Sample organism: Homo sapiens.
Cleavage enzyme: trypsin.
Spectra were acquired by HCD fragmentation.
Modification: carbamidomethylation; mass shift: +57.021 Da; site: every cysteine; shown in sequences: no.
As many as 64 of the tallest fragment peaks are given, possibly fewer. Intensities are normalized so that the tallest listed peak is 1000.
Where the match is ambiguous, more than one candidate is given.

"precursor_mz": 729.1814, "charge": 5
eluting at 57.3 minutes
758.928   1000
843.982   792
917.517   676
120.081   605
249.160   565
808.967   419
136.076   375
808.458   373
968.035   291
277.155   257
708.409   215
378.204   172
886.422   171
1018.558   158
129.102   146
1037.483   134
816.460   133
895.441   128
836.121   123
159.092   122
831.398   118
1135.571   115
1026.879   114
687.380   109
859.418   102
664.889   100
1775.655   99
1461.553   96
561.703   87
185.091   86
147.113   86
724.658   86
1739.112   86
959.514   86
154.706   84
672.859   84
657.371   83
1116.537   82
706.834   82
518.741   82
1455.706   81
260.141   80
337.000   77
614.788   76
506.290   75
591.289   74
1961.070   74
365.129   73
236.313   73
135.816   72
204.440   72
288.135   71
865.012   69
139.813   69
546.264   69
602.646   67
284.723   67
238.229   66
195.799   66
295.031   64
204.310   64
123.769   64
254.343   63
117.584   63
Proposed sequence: YLTWASRQEPSQGTTTFAVTSILRVAAEDWKK with an M+1 precursor [0.90]
Modified residues: none
Molecular formula: C164H254N44O50
Source protein: Immunoglobulin heavy constant alpha 1 (IGHA1, P01876)
Residues: 276-307
Organism: Homo sapiens
Precursor neutral mass: 3640.871 Da (M+1 peak)
Explained peaks: imm(F) = 120.08, y1-H2O = 129.10, imm(Y) = 136.08, y1 = 147.11, imm(W) = 159.09, PS internal = 185.09, a2 = 249.16, TW-CO internal = 260.14, b2 = 277.16, TW internal = 288.14, b3 = 378.20, y13 3+ = 506.29, b4-H2O = 546.26, y11 2+ = 664.89, y12 2+ = 708.41, y13 2+ = 758.93, y14 2+ = 808.46, y23 3+ = 836.12, y15 2+ = 843.98, b16-H2O 2+ = 895.44, y16 2+ = 917.52, y17-NH3 2+ = 959.51, y17 2+ = 968.04, y18 2+ = 1018.56, b9 = 1135.57